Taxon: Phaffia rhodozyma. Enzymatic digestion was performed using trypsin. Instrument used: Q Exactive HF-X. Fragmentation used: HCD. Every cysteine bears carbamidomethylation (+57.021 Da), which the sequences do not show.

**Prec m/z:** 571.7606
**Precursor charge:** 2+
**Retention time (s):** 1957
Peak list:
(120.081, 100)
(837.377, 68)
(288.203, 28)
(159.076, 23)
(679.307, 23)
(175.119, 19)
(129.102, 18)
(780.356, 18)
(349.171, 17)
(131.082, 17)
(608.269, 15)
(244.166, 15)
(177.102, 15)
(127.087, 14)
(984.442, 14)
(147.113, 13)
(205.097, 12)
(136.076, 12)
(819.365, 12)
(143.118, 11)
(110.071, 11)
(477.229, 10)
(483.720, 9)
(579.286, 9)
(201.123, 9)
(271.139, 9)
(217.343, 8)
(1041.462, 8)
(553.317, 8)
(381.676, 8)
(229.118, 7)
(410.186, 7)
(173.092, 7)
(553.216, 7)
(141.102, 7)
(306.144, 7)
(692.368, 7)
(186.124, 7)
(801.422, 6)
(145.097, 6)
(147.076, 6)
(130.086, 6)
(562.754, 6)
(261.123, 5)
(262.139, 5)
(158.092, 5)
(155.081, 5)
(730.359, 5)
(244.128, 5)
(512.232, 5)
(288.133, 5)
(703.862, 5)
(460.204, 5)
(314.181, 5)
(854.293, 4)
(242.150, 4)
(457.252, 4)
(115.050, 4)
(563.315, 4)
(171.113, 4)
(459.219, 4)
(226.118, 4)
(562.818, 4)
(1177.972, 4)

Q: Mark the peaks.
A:
y1 +K	147.113
y2 +D	262.139
y3 +S	349.171
y4 +Q	477.229
y5 +M	608.269
y6 +A	679.307
y7 +T	780.356
y8 +G	837.377
y9 +F	984.442
y10 +G	1041.462
b2 +TG	159.076
b3 +F	306.144
y1-H2O	129.102
y1-NH3	130.086
y2-H2O	244.128
y4-H2O	459.219
y4-NH3	460.204
y7-H2O++	381.676
y8-H2O	819.365
y8-H2O++	410.186
y9-H2O++	483.720
y10-H2O++	512.232
b3-H2O	288.133
a2	131.082
parent-H2O++	562.754
int(TA-CO)	145.097
int(TA-H2O)	155.081
int(TA)	173.092
int(GF-CO)	177.102
int(GF)	205.097
imm. F	120.081

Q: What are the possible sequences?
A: TGFGTAMQSDK
Est. probability: 99%

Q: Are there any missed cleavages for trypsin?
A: None were missed.